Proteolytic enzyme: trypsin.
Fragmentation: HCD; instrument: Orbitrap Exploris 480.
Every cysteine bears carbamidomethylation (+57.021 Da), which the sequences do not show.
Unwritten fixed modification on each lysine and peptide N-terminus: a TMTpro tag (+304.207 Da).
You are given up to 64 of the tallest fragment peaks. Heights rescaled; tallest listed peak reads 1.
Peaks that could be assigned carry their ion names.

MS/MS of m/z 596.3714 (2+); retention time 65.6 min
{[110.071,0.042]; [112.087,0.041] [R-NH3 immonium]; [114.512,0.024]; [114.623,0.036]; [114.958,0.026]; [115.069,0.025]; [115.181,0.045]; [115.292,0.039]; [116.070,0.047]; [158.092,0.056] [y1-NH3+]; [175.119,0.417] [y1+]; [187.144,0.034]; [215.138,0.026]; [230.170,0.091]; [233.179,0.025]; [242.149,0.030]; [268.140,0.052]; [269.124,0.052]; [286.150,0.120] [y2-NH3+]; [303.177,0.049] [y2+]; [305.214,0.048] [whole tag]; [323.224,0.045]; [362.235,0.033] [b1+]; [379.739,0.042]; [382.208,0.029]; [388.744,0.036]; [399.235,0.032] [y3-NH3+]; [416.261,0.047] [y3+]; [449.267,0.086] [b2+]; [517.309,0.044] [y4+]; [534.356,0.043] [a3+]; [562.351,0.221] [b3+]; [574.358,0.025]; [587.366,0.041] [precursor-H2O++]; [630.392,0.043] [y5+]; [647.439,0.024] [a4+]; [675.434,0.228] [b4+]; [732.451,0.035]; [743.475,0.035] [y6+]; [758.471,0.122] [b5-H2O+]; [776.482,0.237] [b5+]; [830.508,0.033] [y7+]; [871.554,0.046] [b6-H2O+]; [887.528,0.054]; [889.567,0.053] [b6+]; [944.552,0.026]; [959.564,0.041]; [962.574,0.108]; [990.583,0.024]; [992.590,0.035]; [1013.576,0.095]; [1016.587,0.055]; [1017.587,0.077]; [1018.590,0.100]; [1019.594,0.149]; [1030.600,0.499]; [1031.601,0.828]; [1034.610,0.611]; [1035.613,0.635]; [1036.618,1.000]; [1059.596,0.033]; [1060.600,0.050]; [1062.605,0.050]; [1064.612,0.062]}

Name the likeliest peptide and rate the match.
GSLLTLQR
Confidence: 99%